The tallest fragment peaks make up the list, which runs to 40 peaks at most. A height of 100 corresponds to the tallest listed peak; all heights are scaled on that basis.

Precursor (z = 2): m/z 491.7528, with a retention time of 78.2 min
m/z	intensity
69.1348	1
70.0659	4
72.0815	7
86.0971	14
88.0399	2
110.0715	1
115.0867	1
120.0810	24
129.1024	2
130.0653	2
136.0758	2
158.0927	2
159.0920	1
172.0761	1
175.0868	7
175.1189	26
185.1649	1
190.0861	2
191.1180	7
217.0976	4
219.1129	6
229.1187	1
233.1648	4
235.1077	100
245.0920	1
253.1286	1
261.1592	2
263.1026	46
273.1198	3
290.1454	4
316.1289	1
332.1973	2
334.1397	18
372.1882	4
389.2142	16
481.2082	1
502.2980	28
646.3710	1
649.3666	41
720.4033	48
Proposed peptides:
1. DFAFIVDR (tentative)
2. DFAFLVDR (doubtful)
Observed mass: 981.491 Da
Annotated peaks for the leading candidate:
ion	m/z
immonium V	72.0815
immonium L/I	86.0971
a1+	88.0399
immonium F	120.0810
y1-NH3+	158.0927
y1+	175.1189
int. FA-CO	191.1180
int. FA	219.1129
int. FI-CO	233.1648
a2+	235.1077
b2-H2O+	245.0920
int. FI	261.1592
b2+	263.1026
y2-NH3+	273.1198
y2+	290.1454
b3-H2O+	316.1289
int. AFI	332.1973
b3+	334.1397
y3-NH3+	372.1882
y3+	389.2142
b4+	481.2082
y4+	502.2980
y5+	649.3666
y6+	720.4033

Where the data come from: Organism: Methylocystis hydrogenophila. Experimental condition: strain: SC2; material: cells. Digestion enzyme: trypsin. Tandem mass spectra were obtained on Q Exactive.